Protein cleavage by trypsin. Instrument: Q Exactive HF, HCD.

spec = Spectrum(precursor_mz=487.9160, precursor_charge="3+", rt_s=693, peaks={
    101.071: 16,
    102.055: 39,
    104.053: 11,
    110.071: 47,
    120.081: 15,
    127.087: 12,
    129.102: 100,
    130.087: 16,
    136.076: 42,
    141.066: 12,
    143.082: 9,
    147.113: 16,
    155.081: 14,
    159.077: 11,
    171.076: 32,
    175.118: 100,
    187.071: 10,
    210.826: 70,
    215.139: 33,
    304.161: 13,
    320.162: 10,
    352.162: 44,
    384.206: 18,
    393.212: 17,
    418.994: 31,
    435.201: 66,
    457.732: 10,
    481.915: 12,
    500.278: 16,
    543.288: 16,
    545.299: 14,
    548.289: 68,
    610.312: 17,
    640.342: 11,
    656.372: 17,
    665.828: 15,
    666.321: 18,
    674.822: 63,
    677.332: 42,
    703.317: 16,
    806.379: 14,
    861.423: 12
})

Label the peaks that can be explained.
y1 (175.118); y2 (304.161); y3 (435.201); y4 (548.289); y5 (677.332); y6 (806.379); y9^2+ (610.312); y10^2+ (674.822); b5 (656.372); b6^2+ (393.212); b7^2+ (457.732); y10-H2O^2+ (665.828); y10-NH3^2+ (666.321); b6-H2O^2+ (384.206); a2 (215.139); precursor-H2O^3+ (481.915); internal EREK (543.288); Imm-E (102.055); Imm-M (104.053)

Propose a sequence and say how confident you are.
IEREKEELMER (0.99)

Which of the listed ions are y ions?
y1, y2, y3, y4, y5, y6, y9 and y10.

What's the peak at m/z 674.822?
The signal at m/z 674.822 corresponds to y10^2+, namely the last 10 residues (EREKEELMER), charge 2+.

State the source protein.
Moesin (MSN, P26038), residues 340 to 350; it is shared, with other genes numbering 1.